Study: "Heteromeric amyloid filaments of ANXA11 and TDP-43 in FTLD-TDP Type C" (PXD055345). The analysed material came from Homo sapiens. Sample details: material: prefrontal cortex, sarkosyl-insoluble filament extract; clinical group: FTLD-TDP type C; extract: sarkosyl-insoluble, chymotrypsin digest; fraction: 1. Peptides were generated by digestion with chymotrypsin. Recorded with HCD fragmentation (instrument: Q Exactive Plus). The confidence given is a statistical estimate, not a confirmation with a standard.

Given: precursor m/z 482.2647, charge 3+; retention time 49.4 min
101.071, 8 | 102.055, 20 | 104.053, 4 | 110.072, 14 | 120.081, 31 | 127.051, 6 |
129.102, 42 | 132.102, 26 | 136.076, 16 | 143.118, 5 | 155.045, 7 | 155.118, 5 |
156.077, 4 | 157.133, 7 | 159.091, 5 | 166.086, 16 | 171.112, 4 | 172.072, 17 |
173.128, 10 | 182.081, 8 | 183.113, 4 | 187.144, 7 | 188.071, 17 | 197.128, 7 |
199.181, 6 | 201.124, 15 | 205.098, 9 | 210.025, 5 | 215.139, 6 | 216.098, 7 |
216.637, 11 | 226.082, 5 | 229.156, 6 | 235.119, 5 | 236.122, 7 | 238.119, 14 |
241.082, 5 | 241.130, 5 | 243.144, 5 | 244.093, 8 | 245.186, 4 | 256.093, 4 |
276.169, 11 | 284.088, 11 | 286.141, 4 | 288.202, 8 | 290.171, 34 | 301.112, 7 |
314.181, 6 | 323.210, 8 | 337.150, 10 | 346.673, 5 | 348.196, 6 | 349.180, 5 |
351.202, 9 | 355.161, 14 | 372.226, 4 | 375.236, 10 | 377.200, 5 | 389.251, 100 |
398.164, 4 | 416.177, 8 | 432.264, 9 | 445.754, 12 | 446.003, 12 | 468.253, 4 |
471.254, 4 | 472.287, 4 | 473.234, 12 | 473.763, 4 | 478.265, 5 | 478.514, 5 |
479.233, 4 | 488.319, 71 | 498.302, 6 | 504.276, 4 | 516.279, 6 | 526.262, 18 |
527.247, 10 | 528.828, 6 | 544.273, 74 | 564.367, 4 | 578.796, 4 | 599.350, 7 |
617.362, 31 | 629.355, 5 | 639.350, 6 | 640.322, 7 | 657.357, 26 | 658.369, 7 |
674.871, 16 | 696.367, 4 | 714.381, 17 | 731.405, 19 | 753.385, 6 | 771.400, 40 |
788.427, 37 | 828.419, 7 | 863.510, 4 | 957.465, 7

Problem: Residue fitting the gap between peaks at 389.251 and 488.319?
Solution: Peak-to-peak difference 99.068; matches valine (V), residue mass 99.068.

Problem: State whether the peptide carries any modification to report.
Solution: None to report.

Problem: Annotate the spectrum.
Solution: 132.102 y1 +L, 288.202 y2 +R, 389.251 y3 +T, 488.319 y4 +V, 617.362 y5 +E, 731.405 y6 +N, 788.427 y7 +G, 243.144 b2 +KN, 473.234 b4 +TE, 544.273 b5 +A, 657.357 b6 +I, 714.381 b7 +G, 828.419 b8 +N, 957.465 b9 +E, 479.233 b9++, 372.226 y3-NH3, 599.350 y5-H2O, 771.400 y7-NH3, 478.265 y9-NH3++, 526.262 b5-H2O, 527.247 b5-NH3, 639.350 b6-H2O, 696.367 b7-H2O, 349.180 b7-NH3++, 516.279 a5, 143.118 int(IG-CO), 171.112 int(IG), 172.072 int(GN), 173.128 int(VT-CO), 183.113 int(VT-H2O), 201.124 int(VT), 216.098 int(NT), 226.082 int(NE-H2O), 244.093 int(NE), 301.112 int(GNE), 416.177 int(NTEA), 102.055 imm E

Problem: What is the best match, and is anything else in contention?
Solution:
1. KNTEAIGNEVTRL - 99%

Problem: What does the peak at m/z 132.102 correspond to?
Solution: The signal at m/z 132.102 corresponds to y1, namely the last residue (L), charge 1+.

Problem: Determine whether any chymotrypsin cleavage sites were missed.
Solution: None.

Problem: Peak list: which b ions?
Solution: b2, b4, b5, b6, b7, b8 and b9.